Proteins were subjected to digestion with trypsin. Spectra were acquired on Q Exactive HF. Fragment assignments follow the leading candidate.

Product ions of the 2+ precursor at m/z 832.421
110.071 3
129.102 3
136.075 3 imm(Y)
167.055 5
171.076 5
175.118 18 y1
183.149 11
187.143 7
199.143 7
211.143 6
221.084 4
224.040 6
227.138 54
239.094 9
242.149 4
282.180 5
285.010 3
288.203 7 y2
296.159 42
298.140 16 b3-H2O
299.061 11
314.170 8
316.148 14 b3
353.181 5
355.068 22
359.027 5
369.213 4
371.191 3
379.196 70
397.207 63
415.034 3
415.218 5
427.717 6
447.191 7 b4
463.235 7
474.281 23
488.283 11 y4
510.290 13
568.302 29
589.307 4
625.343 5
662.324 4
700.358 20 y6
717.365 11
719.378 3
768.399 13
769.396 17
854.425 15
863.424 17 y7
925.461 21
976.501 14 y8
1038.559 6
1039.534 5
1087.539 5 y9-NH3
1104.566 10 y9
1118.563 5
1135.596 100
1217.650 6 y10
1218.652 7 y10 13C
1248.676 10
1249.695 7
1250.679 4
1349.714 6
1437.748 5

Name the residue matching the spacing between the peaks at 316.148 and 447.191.
The separation is 131.043, consistent with methionine (M) at residue mass 131.040.

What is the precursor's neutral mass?
By the relation M = (m/z − 1.00728) × 2, M is 1662.827 Da.

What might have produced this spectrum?
DSLMLQLYPDAELR (0.99)

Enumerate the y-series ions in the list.
y1, y2, y4, y6, y7, y8, y9 and y10.

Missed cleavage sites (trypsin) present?
Missed sites: 0.